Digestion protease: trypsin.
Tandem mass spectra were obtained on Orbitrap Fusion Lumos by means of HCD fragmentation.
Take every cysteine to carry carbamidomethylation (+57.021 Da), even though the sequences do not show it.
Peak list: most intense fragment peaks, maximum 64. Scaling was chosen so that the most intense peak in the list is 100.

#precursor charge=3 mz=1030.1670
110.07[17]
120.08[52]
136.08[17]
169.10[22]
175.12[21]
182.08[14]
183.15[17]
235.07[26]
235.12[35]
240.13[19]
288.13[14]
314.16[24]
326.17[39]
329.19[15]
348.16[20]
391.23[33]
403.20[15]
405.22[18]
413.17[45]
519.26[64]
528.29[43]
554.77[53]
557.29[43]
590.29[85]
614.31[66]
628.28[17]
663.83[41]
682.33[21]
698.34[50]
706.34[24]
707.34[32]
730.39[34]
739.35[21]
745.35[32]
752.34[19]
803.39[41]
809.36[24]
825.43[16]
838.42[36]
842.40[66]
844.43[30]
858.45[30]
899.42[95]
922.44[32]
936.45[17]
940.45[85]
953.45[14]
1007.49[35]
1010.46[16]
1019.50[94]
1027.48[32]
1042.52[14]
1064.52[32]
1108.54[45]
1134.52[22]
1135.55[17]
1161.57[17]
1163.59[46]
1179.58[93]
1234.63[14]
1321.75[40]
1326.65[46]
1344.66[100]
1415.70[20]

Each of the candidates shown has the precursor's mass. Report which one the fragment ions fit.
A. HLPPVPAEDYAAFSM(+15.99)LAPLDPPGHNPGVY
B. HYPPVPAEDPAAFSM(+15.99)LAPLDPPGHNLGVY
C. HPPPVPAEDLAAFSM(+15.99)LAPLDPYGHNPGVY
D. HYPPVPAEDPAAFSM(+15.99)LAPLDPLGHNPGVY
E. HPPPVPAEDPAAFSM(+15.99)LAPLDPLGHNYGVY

E fits best. Looking at matched b and y ions, we get 1 for A, 2 for B, 5 for C, 2 for D and 20 for E.

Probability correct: 99%
Peaks accounted for:
| m/z | ion |
|---|---|
| 110.07 | immonium H |
| 120.08 | immonium F |
| 136.08 | immonium Y |
| 169.10 | PA internal |
| 182.08 | y1 |
| 235.07 | SM(+15.99) internal |
| 235.12 | b2 |
| 240.13 | PAA internal |
| 314.16 | b3-18 |
| 326.17 | PLD internal |
| 348.16 | SM(+15.99)L internal |
| 391.23 | PPPV internal |
| 405.22 | PLGH internal |
| 413.17 | PAED internal |
| 519.26 | b10^2 |
| 528.29 | b5 |
| 554.77 | b11^2 |
| 590.29 | b12^2 |
| 663.83 | b13^2 |
| 682.33 | PLGHNY internal |
| 698.34 | b14-18^2 |
| 707.34 | b14^2 |
| 752.34 | y6 |
| 809.36 | y7 |
| 825.43 | b8 |
| 922.44 | y8 |
| 940.45 | b9 |
| 1019.50 | y9 |
| 1108.54 | b11 |
| 1134.52 | y10 |
| 1161.57 | b12-18 |
| 1179.58 | b12 |
| 1326.65 | b13 |
| 1344.66 | y12 |
| 1415.70 | y13 |